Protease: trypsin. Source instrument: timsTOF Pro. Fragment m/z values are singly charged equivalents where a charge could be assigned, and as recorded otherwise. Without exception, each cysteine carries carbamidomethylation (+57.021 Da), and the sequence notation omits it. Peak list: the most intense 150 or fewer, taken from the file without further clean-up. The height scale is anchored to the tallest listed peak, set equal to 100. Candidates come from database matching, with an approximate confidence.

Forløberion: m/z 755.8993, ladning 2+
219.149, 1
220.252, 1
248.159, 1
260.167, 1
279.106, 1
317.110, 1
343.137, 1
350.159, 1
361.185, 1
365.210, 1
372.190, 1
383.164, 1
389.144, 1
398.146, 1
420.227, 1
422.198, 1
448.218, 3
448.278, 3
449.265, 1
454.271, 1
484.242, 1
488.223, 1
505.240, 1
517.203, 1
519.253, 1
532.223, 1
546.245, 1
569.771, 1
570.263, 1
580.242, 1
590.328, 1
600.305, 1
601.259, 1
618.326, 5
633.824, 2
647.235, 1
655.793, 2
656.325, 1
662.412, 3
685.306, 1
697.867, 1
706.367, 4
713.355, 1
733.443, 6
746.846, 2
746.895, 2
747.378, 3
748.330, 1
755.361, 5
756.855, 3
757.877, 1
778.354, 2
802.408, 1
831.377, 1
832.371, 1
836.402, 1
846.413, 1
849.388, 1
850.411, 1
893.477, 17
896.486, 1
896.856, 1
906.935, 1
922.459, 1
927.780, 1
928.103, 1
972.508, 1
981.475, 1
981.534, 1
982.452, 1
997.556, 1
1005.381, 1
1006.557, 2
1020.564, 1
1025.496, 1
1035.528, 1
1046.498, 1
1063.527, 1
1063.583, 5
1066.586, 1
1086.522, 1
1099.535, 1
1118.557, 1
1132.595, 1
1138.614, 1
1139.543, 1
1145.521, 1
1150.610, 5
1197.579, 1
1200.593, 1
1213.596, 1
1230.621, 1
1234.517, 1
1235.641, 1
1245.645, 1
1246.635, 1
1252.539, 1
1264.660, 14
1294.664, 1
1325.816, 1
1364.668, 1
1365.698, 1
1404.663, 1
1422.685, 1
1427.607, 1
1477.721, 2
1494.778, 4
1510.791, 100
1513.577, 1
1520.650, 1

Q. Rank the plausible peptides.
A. VFNSGICAK[hydroxyisobutyryl]SITK 0.90

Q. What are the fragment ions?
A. a2 (219.149), y2 (248.159), b3 (361.185), NSGI internal (372.190), a4 (420.227), b4 (448.218), y4 (448.278), b5-17 (488.223), b5 (505.240), a6 (590.328), b6-18 (600.305), b6 (618.326), y5 (662.412), y12(2+) (706.367), y6 (733.443), precursor-18(2+) (746.895), precursor-17(2+) (747.378), b7 (778.354), b8-18 (831.377), b8-17 (832.371), b8 (849.388), y7 (893.477), y8 (1006.557), a9 (1035.528), b9-17 (1046.498), b9 (1063.527), y9 (1063.583), y10-18 (1132.595), y10 (1150.610), b11-18 (1245.645), b11-17 (1246.635), y11 (1264.660), b12 (1364.668), precursor (1510.791)

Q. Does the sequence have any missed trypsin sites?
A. There are none.